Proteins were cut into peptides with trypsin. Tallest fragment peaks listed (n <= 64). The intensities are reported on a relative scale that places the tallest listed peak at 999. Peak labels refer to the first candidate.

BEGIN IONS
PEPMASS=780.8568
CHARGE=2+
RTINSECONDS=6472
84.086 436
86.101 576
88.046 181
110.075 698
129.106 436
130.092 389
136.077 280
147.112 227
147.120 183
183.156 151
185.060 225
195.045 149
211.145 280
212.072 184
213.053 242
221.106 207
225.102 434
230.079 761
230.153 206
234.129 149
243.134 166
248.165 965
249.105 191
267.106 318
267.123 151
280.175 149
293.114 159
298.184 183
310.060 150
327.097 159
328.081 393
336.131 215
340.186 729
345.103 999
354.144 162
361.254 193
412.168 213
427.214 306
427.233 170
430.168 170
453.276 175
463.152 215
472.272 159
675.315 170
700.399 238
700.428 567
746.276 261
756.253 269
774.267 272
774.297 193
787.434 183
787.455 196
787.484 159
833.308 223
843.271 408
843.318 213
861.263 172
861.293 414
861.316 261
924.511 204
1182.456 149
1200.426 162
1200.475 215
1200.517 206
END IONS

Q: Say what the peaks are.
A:
147.112 y1 +K
700.428 y6
787.455 y7 +S
924.511 y8 +H
230.079 b2 +DN
345.103 b3 +D
774.267 b6 +YEH
861.293 b7 +S
1200.475 b10 +PLE
472.272 y4-H2O
756.253 b6-H2O
1182.456 b10-H2O
746.276 a6
833.308 a7
340.186 int. PLE
430.168 int. YEH
136.077 imm Y

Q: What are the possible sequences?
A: DNDYEHSPLEITK (confidence 0.99)

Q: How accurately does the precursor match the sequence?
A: The theoretical m/z is 780.8625, which gives an error of -7.2 ppm.

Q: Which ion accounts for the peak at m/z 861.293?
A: The ion b7 gives the peak at m/z 861.293; it corresponds to the first 7 residues (DNDYEHS), charge 1+.